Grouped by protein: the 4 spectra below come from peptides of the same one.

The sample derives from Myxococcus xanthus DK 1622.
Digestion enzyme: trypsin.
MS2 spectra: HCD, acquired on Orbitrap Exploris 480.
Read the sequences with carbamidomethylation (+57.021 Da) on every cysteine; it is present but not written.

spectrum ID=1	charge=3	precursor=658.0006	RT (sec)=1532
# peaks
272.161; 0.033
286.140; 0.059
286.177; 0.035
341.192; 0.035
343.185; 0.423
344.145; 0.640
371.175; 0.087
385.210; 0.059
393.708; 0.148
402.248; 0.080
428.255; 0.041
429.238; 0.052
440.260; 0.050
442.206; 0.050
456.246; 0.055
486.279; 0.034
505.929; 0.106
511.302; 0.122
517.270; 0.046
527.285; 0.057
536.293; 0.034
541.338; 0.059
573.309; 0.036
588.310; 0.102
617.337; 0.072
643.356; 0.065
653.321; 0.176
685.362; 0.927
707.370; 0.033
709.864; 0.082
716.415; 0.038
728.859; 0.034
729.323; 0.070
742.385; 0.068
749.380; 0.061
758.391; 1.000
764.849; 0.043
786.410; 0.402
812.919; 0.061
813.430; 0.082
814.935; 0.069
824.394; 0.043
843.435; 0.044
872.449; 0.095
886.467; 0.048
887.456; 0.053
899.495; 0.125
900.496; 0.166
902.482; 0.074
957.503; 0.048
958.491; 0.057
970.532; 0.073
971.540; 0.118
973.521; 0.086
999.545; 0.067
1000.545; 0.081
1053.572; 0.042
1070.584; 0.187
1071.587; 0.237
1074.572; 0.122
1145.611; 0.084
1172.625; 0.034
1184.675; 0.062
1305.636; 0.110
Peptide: DLDIPLCATADAHYIKR (high)
Fragment annotation: 716.415: y5; 902.482: y7; 973.521: y8; 1074.572: y9; 1145.611: y10; 573.309: y10^2; 1305.636: y11; 653.321: y11^2; 709.864: y12^2; 758.391: y13^2; 814.935: y14^2; 872.449: y15^2; 344.145: b3; 749.380: y13-18^2; 371.175: int. PLC
Likely also present: GKELLSNSGLAITPADNLR, charge 3, m/z 657.03; its peaks: 402.248: y3; 517.270: y4; 541.338: b5; 588.310: y5; 685.362: y6; 786.410: y7; 886.467: b9; 899.495: y8; 970.532: y9; 999.545: b10; 1070.584: b11

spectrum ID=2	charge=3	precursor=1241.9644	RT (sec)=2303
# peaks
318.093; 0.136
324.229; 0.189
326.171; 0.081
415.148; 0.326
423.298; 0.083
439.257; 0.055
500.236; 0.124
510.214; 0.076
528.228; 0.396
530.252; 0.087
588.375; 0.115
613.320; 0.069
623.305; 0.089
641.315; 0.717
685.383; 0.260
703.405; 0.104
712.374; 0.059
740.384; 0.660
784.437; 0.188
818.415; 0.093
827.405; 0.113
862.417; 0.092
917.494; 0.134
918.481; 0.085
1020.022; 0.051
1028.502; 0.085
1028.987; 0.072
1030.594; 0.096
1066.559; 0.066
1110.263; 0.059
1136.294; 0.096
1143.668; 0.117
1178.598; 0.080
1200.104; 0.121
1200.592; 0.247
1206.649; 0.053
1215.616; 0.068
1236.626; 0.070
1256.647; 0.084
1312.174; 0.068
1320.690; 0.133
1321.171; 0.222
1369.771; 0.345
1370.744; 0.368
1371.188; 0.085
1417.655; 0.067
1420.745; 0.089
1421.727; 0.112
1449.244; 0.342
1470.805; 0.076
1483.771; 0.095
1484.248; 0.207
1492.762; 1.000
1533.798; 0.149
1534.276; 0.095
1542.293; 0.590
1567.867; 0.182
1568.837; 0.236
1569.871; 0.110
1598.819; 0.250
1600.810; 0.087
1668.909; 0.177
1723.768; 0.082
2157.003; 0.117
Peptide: SDDPILVSGTVQISQRDEDTPTPELIVDDIQSLK (high)
Fragment annotation: 588.375: y5; 703.405: y6; 818.415: y7; 917.494: y8; 1030.594: y9; 1143.668: y10; 1369.771: y12; 685.383: y12^2; 1470.805: y13; 1567.867: y14; 784.437: y14^2; 1668.909: y15; 1200.104: y21^2; 1256.647: y22^2; 1320.690: y23^2; 1420.745: y25^2; 1449.244: y26^2; 1492.762: y27^2; 1542.293: y28^2; 1598.819: y29^2; 318.093: b3; 415.148: b4; 528.228: b5; 641.315: b6; 740.384: b7; 827.405: b8; 1028.502: b19^2; 2157.003: b20; 1312.174: y23-17^2; 1483.771: y27-18^2; 1484.248: y27-17^2; 1533.798: y28-17^2; 510.214: b5-18; 623.305: b6-18; 1066.559: b11-18; 500.236: a5; 613.320: a6; 324.229: int. PIL; 326.171: int. DPI; 423.298: int. PILV; 439.257: int. DPIL

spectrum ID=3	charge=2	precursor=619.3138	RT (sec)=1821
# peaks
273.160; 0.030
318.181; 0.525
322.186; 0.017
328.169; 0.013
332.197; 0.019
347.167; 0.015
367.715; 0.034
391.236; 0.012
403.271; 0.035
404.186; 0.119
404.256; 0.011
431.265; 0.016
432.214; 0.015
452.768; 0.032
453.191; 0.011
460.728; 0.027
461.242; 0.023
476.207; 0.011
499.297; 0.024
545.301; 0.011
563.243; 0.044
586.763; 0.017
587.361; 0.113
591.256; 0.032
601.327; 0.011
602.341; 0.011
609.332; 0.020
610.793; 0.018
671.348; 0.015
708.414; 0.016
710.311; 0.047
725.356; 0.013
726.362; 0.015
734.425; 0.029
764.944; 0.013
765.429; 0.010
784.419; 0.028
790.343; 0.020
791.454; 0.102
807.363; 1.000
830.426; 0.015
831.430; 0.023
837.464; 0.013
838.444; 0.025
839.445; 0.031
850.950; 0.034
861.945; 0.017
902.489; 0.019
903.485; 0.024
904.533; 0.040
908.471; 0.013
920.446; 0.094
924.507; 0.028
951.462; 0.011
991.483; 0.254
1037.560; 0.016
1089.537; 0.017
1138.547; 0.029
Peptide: VFALPFSEGDR (high)
Fragment annotation: 347.167: y3; 476.207: y4; 563.243: y5; 710.311: y6; 807.363: y7; 404.186: y7^2; 920.446: y8; 460.728: y8^2; 991.483: y9; 1138.547: y10; 318.181: b3; 431.265: b4; 790.343: y7-17; 403.271: a4; 332.197: int. FAL

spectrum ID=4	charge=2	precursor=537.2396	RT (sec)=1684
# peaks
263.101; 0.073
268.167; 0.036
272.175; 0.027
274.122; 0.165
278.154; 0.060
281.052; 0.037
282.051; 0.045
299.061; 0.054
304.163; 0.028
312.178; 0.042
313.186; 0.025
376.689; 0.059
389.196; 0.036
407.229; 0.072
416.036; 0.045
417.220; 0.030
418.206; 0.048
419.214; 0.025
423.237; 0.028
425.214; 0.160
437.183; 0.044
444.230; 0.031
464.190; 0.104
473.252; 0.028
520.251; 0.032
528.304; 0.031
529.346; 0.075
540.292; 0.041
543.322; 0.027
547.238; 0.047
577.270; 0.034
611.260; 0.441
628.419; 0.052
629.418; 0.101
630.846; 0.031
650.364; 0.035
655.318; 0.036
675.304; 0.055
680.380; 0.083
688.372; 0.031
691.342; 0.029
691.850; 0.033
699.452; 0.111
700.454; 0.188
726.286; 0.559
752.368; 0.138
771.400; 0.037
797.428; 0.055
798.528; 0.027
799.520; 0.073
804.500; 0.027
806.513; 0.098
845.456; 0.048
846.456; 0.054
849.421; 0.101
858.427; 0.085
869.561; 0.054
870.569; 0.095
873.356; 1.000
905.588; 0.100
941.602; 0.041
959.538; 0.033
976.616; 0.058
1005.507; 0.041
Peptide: SLFDFCER (high)
Fragment annotation: 304.163: y2; 464.190: y3; 611.260: y4; 726.286: y5; 873.356: y6; 437.183: y6^2

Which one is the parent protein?
DNA polymerase III subunit alpha (dnaE, Q1D042).

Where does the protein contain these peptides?
DLDIPLCATADAHYIKR (193-209), VFALPFSEGDR (450-460), SLFDFCER (862-869), SDDPILVSGTVQISQRDEDTPTPELIVDDIQSLK (1069-1102).

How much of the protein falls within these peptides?
Residue count: 70 covered of 1185 total (6%).